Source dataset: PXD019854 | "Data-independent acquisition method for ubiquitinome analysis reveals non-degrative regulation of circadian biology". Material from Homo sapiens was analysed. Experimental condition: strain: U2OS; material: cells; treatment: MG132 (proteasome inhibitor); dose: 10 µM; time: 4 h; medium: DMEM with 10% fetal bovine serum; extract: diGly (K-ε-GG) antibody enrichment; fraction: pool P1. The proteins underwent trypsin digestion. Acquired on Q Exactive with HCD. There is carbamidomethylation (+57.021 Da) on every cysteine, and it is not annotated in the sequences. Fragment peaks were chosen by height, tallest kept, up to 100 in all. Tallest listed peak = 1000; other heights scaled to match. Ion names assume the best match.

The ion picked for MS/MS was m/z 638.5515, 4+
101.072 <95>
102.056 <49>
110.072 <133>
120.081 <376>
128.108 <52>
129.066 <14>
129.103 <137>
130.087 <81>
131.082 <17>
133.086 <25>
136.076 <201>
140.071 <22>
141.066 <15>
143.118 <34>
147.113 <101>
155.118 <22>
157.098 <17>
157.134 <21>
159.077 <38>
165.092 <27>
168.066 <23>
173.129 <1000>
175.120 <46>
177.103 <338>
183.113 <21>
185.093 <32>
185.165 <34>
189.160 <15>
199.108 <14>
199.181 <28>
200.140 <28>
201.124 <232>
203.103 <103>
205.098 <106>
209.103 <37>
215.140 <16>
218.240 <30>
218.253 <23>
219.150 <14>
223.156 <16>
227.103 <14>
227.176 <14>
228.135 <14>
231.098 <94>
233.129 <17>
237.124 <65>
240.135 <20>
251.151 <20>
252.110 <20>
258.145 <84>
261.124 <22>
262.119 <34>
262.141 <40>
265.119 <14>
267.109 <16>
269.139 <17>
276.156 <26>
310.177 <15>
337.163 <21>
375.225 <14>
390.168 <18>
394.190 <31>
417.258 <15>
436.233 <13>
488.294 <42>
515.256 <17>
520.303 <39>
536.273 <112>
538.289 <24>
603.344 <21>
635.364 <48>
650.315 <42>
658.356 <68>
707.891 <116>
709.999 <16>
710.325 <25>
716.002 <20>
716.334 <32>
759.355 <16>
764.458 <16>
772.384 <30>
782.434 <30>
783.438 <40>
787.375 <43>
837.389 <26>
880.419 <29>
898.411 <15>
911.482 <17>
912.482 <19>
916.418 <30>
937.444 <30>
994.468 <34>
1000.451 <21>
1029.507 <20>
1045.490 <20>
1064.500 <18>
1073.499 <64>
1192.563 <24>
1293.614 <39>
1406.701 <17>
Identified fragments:
147.113	y1
276.156	y2
536.273	y4
650.315	y5
787.375	y6
394.190	y6²⁺
916.418	y7
1029.507	y8
515.256	y8²⁺
1192.563	y9
1293.614	y10
1406.701	y11
772.384	y12²⁺
880.419	y14²⁺
937.444	y15²⁺
994.468	y16²⁺
1073.499	y18²⁺
716.002	y18³⁺
201.124	b2
258.145	b3
129.103	y1-H2O
130.087	y1-NH3
898.411	y7-H2O
1064.500	y18-H2O²⁺
183.113	b2-H2O
240.135	b3-H2O
173.129	a2
131.082	int(GT-CO)
141.066	int(GT-H2O)
157.098	int(VG)
159.077	int(GT)
177.103	int(GF-CO)
205.098	int(GF)
215.140	int(IT)
223.156	int(HI-CO)
233.129	int(PY-CO)
237.124	int(TY-CO)
251.151	int(HI)
252.110	int(HN)
261.124	int(PY)
262.119	int(GFG)
265.119	int(TY)
267.109	int(EH)
390.168	int(PYE)
102.056	immonium E
110.072	immonium H
120.081	immonium F
136.076	immonium Y
716.334	y18³⁺+i
Match: TVGFGTNNSEHITYLEHNPYEK at M+1 (moderate) or TVGFGTN(deam)NSEHITYLEHNPYEK (very low)
The extra dalton could be deamidation or an isotope peak.
From protein: Cell division cycle 5-like protein (CDC5L, Q99459)